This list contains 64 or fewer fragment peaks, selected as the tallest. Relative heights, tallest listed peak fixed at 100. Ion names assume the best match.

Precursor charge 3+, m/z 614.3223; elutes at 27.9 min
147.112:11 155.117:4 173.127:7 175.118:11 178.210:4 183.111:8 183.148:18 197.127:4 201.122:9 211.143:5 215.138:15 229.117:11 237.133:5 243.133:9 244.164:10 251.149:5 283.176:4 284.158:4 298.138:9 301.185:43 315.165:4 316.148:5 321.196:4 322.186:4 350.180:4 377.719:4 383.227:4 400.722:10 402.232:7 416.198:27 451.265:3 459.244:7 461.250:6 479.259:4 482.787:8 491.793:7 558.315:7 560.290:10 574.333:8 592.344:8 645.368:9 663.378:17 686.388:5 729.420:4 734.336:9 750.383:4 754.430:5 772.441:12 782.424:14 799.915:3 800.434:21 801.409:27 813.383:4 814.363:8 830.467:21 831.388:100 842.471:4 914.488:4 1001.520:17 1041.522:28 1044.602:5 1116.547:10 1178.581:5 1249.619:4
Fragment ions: 175.118 y1 | 183.148 int PL-28 | 211.143 int PL | 215.138 a2 | 237.133 int VH | 243.133 b2 | 251.149 int HL | 322.186 int HLA | 400.722 b7^2 | 416.198 y6^2 | 451.265 a4 | 459.244 y3 | 461.250 b4-18 | 479.259 b4 | 560.290 y4 | 574.333 b5-18 | 592.344 b5 | 645.368 b6-18 | 663.378 b6 | 734.336 y5 | 750.383 y12^2 | 772.441 a7 | 782.424 b7-18 | 799.915 y13^2 | 800.434 b7 | 813.383 y6-18 | 814.363 y6-17 | 831.388 y6 | 1041.522 y8 | 1178.581 y9 | 1249.619 y10
Suggested sequence: ELVHLAHPLPC(pam)TFHR
Certainty: good, 90%
Could also be: none in contention
Mods: propionamide on C11; Molecular formula: C84H129N25O20S; Matched intensity: 58%; Cleavages seen: 11 of 14; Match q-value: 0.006; From protein: PF03932 family protein CutC (cutC, A5FNC3); Protein positions: 110-124; Protein's organism: Flavobacterium johnsoniae; Measured neutral mass: 1839.945 Da

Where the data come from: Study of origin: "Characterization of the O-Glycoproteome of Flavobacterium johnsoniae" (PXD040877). Derived from Flavobacterium johnsoniae UW101. Protease: trypsin. Acquisition was done on Orbitrap Fusion Lumos.